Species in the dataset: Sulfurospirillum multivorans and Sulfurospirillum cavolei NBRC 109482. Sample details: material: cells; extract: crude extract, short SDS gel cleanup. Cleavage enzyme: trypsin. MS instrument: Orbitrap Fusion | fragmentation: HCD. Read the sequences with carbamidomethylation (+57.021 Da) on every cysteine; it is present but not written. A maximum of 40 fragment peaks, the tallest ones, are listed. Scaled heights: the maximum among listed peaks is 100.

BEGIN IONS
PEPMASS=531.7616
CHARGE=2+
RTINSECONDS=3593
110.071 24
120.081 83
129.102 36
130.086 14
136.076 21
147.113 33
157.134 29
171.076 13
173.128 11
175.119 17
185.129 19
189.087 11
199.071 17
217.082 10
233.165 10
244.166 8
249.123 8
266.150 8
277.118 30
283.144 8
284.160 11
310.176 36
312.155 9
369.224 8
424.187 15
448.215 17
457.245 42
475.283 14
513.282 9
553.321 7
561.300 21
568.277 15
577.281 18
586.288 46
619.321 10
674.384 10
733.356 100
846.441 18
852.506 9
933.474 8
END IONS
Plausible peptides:
1. ESIFEFYK (firm, 99%)
Elemental formula: C52H71N9O15
Monoisotopic mass: 1061.5070 Da
Share of listed intensity explained: 66%
Cleavages seen: 7 of 7
Stretches of unproven order: none
Assignments:
mz,ion
147.113,y1
310.176,y2
457.245,y3
586.288,y4
733.356,y5
846.441,y6
933.474,y7
217.082,b2
129.102,y1-H2O
130.086,y1-NH3
568.277,y4-H2O
199.071,b2-H2O
312.155,b3-H2O
189.087,a2
249.123,int FE-CO
277.118,int FE
424.187,int FEF
120.081,immonium F
136.076,immonium Y